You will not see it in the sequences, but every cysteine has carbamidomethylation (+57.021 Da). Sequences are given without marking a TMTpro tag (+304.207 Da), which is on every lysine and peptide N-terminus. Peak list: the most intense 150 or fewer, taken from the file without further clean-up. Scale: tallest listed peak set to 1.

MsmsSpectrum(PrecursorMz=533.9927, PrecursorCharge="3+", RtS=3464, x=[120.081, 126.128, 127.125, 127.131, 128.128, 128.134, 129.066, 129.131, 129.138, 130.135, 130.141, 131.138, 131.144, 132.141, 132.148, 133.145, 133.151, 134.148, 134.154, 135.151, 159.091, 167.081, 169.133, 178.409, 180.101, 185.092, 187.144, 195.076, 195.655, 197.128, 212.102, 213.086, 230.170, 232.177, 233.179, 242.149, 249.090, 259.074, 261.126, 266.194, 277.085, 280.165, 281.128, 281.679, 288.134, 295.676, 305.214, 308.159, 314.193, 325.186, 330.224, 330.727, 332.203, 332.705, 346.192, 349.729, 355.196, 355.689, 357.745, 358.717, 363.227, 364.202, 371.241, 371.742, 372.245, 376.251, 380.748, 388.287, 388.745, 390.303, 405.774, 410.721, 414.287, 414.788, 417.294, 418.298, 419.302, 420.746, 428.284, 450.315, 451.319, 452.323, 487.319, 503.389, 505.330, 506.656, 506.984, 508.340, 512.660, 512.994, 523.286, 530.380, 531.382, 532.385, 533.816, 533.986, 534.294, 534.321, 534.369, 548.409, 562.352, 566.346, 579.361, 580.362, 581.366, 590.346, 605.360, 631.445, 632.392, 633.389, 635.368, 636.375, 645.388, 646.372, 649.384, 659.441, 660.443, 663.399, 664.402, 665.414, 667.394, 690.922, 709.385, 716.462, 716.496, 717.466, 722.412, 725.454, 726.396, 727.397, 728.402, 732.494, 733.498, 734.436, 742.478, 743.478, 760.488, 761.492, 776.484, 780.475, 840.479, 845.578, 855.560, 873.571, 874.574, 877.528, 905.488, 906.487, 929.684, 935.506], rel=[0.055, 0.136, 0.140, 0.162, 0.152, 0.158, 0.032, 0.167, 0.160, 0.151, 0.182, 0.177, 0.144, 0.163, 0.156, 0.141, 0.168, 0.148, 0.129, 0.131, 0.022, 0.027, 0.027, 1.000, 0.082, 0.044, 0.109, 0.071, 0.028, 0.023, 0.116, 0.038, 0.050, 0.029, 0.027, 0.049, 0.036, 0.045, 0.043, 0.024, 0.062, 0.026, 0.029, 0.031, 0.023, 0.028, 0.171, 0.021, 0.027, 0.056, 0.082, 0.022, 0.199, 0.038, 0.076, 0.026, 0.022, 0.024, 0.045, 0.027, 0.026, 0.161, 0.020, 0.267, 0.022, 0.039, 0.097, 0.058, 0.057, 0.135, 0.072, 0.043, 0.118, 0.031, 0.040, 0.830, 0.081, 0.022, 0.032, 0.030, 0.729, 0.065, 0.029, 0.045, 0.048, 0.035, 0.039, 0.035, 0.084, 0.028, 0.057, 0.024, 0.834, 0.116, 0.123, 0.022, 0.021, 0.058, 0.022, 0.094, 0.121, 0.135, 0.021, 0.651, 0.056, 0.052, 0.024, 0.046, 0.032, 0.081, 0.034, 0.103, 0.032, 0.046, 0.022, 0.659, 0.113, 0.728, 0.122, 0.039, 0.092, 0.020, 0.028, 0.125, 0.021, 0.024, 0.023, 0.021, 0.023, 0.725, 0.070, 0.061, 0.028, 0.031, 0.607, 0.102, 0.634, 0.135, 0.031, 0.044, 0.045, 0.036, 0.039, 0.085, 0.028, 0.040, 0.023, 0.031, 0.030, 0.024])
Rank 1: ILQTIM[+15.9949]EK, confident, 99%
Modifications: oxidation on M6; Calculated mass: 1598.9563 Da; Matched intensity: 71%; Bonds covered: 7 of 7; Source protein: 26S proteasome non-ATPase regulatory subunit 2 (PSMD2, Q13200); Precursor neutral mass: 1598.956 Da; Cleavage: one end was not made by the enzyme
Explained peaks: 451.319 -> y1 | 580.362 -> y2 | 727.397 -> y3 | 364.202 -> y3++ | 840.479 -> y4 | 420.746 -> y4++ | 418.298 -> b1 | 531.382 -> b2 | 659.441 -> b3 | 760.488 -> b4 | 873.571 -> b5 | 562.352 -> y2-H2O | 281.679 -> y2-H2O++ | 663.399 -> y3-CH4SO | 709.385 -> y3-H2O | 332.203 -> y3-CH4SO++ | 355.196 -> y3-H2O++ | 355.689 -> y3-NH3++ | 776.484 -> y4-CH4SO | 388.745 -> y4-CH4SO++ | 877.528 -> y5-CH4SO | 742.478 -> b4-H2O | 855.560 -> b5-H2O | 390.303 -> a1 | 503.389 -> a2 | 631.445 -> a3 | 732.494 -> a4 | 845.578 -> a5 | 512.660 -> precursor-CH4SO+++ | 242.149 -> internal LQ | 249.090 -> internal M[+15.9949]E-CO | 259.074 -> internal M[+15.9949]E-H2O | 261.126 -> internal IM[+15.9949] | 277.085 -> internal M[+15.9949]E | 305.214 -> cleaved tag | 126.128 -> reporter | 127.125 -> reporter | 127.131 -> reporter | 128.128 -> reporter | 128.134 -> reporter | 129.131 -> reporter | 129.138 -> reporter | 130.135 -> reporter | 130.141 -> reporter | 131.138 -> reporter | 131.144 -> reporter | 132.141 -> reporter | 132.148 -> reporter | 133.145 -> reporter | 133.151 -> reporter | 134.148 -> reporter | 134.154 -> reporter | 135.151 -> reporter | 332.705 -> y3-CH4SO++ isotope | 419.302 -> b1 isotope | 452.323 -> y1 isotope | 512.994 -> precursor-CH4SO+++ isotope | 532.385 -> b2 isotope | 581.366 -> y2 isotope | 660.443 -> b3 isotope | 664.402 -> y3-CH4SO isotope | 728.402 -> y3 isotope | 733.498 -> a4 isotope | 743.478 -> b4-H2O isotope | 761.492 -> b4 isotope | 874.574 -> b5 isotope

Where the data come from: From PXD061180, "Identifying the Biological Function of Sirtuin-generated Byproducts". Sample source (organism): Homo sapiens. Enzyme used for proteolysis: trypsin. Fragmentation: HCD; instrument: Orbitrap Fusion Lumos.